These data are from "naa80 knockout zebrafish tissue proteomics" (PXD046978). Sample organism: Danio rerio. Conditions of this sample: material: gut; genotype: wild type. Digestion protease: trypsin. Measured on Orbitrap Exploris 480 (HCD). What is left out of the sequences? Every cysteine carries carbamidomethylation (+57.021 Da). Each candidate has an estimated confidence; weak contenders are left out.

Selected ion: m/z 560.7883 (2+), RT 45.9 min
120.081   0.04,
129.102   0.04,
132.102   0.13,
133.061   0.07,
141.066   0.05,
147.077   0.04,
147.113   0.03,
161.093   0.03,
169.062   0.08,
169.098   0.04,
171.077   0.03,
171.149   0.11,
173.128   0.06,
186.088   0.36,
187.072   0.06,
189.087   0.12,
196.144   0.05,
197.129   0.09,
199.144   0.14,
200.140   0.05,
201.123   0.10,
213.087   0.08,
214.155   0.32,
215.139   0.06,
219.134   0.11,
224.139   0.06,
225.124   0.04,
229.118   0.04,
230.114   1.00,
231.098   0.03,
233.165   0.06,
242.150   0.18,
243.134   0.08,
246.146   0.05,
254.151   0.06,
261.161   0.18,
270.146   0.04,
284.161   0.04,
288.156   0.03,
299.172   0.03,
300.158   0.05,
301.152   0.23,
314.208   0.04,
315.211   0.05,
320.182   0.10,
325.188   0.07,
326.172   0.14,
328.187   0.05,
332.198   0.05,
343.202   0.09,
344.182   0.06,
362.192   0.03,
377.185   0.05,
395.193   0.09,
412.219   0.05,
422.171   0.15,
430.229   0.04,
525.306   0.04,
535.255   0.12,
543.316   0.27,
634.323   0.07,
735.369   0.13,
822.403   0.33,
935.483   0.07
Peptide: ANISTVICDK
Probability correct: 99%
Competing matches: none
Share of listed intensity explained: 23%
Precursor neutral mass: 1119.562 Da
Interpreted peaks: 186.088 (b2) | 822.403 (y7) | 422.171 (y3) | 735.369 (y6) | 535.255 (y4) | 169.062 (b2-NH3) | 935.483 (y8) | 634.323 (y5) | 129.102 (y1-H2O) | 314.208 (internal-TVI) | 270.146 (internal-STV-H2O) | 299.172 (b3) | 147.113 (y1) | 288.156 (internal-STV)